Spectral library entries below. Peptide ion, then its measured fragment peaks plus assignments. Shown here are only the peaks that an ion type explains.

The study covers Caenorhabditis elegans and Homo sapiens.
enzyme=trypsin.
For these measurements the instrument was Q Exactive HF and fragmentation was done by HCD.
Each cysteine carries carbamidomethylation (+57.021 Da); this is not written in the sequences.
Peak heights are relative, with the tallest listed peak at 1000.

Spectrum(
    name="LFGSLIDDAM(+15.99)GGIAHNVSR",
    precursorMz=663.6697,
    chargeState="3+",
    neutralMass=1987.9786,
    peak_mz=[175.119, 199.181, 201.123, 227.176, 233.165, 240.134, 258.145, 261.160, 262.150, 274.120, 292.129, 318.181, 387.204, 475.263, 529.264, 612.327, 622.297, 647.812, 679.809, 683.360, 704.354, 736.351, 853.465, 864.919, 910.488, 1057.527, 1064.558, 1294.616, 1358.611],
    relInt=[218, 238, 149, 209, 1000, 374, 254, 352, 196, 143, 152, 125, 176, 305, 145, 315, 118, 148, 274, 458, 151, 175, 153, 128, 529, 117, 135, 226, 127],
    assignment=["y1", "LI-CO internal", "SL internal", "LI internal", "a2", "GSL-H2O internal", "GSL internal", "b2", "y2", "FGS-H2O internal", "FGS internal", "b3", "b4-H2O", "y4", "y10++", "y5", "y12++", "y13-CH4SO++", "y13++", "y6", "y14-CH4SO++", "y14++", "y8", "y17++", "y9", "y10", "y11-CH4SO", "y13-CH4SO", "y13"]
)
Confidence in the match: 99%

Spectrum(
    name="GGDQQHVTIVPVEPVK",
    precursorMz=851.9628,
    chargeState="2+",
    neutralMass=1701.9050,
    peak_mz=[129.103, 130.087, 147.113, 169.134, 197.128, 201.124, 229.118, 230.078, 246.181, 326.172, 343.234, 358.137, 454.265, 595.261, 623.253, 668.401, 694.328, 722.319, 767.463, 918.440, 936.463, 981.591, 1035.518, 1080.676, 1360.680],
    relInt=[438, 335, 705, 422, 337, 136, 97, 99, 119, 274, 1000, 106, 199, 149, 264, 493, 176, 355, 96, 188, 230, 186, 476, 118, 137],
    assignment=["y1-H2O", "y1-NH3", "y1", "VP-CO internal", "VP internal", "VT internal", "VE internal", "b3", "y2", "PVE internal", "y3", "b4", "y4-H2O", "a6", "b6", "y6", "a7", "b7", "y7", "b9-H2O", "b9", "y9", "b10", "y10", "b13"]
)
Confidence in the match: 99%

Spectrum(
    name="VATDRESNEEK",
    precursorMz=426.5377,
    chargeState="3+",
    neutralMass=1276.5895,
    peak_mz=[102.055, 112.087, 129.102, 130.087, 143.118, 145.097, 147.113, 171.113, 173.092, 244.167, 258.145, 276.155, 380.193, 387.187, 446.214, 554.251, 580.763, 589.769],
    relInt=[507, 78, 866, 613, 759, 86, 1000, 356, 79, 89, 468, 312, 109, 107, 107, 522, 259, 717],
    assignment=["Imm-E", "Imm-R-NH3", "y1-H2O", "y1-NH3", "a2", "AT-CO internal", "y1", "b2", "AT internal", "a3", "y2-H2O", "y2", "b7++", "b4", "y7++", "y9++", "y10-H2O++", "y10++"]
)
Confidence in the match: 99%

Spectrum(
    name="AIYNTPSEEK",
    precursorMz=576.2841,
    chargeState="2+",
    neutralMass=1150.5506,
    peak_mz=[84.082, 86.097, 129.102, 136.076, 147.113, 157.134, 185.129, 216.097, 276.156, 278.114, 379.159, 443.177, 492.229, 589.284, 672.317, 690.333, 804.375, 950.413, 967.436],
    relInt=[51, 350, 110, 1000, 94, 664, 172, 42, 50, 75, 40, 50, 46, 300, 41, 97, 92, 39, 115],
    assignment=["Imm-K-NH3", "Imm-L/I", "y1-H2O", "Imm-Y", "y1", "a2", "b2", "NT internal", "y2", "YN internal", "YNT internal", "PSEE internal", "y4", "y5", "y6-H2O", "y6", "y7", "y8-NH3", "y8"]
)
Confidence in the match: 99%